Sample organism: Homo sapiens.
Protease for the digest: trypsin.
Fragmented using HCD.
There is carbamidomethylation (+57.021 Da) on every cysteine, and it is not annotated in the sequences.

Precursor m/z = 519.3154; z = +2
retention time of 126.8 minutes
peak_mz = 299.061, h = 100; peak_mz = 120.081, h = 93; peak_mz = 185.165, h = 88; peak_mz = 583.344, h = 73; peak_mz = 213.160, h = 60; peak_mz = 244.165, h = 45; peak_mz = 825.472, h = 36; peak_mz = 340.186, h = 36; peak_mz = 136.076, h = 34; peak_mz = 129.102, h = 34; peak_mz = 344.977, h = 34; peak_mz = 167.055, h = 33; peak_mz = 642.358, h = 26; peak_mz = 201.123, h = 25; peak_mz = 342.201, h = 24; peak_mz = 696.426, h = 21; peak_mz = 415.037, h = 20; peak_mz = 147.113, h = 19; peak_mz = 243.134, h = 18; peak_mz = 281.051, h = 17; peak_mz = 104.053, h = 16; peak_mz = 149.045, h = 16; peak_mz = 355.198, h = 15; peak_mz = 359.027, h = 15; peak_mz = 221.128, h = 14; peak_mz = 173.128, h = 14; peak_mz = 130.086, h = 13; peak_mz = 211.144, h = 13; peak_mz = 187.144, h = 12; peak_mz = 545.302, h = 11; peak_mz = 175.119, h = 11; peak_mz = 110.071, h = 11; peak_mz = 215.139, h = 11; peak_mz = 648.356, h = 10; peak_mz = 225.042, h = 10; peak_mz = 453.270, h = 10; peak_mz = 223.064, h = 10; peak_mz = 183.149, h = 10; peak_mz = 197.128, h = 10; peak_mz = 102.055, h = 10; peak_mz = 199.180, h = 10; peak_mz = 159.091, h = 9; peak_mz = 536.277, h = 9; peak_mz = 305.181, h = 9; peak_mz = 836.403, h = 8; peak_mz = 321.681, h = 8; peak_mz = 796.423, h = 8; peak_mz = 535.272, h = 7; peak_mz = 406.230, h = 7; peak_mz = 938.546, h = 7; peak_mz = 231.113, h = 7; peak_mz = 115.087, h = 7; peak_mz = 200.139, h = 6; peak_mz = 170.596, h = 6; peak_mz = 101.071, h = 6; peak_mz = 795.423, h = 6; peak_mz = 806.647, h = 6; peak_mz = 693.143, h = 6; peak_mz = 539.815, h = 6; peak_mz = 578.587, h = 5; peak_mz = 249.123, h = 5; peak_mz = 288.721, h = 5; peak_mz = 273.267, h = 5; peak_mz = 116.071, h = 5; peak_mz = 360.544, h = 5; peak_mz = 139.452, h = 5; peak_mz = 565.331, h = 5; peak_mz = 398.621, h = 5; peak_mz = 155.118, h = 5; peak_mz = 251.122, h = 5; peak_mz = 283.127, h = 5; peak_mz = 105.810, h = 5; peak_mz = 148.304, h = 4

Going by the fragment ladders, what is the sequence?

At charge 2+, a precursor m/z of 519.3154 gives a neutral mass of 1036.616 Da.

y series read C-terminus first; origin at water plus a proton (19.018):
y1 147.113: +128.095 = K
y2 244.165: +97.052 = P
y ion 583.344: +339.179 = an unassigned stretch
y ion 696.426: +113.082 = L/I
y ion 825.472: +129.046 = E
y ion 938.546: +113.074 = L/I
Taking the last y ion from MH+ leaves 99.08 = V

b-ion series, N-terminus onward, starting at 1.007 (a proton):
b2 213.160: +212.153 = a gap consistent with L/I + V
b3 342.201: +129.041 = E

From these steps alone: VLEL[339.179]PK. L is written for L/I.

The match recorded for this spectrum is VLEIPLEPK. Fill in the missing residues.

PLE accounts for the 339.179 gap (calc. 339.179).
Its calculated mass is 1036.617 Da, and the precursor gives 1036.616.

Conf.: very strong, 99%
What each peak is: a2+ 185.165; y5+ 583.344; b2+ 213.160; y2+ 244.165; y7+ 825.472; int(EIP) 340.186; y1-H2O+ 129.102; b3+ 342.201; y6+ 696.426; y1+ 147.113; y3-H2O+ 355.198; y1-NH3+ 130.086; int(LEIP) 453.270; immonium E 102.055; y8+ 938.546; y5-H2O+ 565.331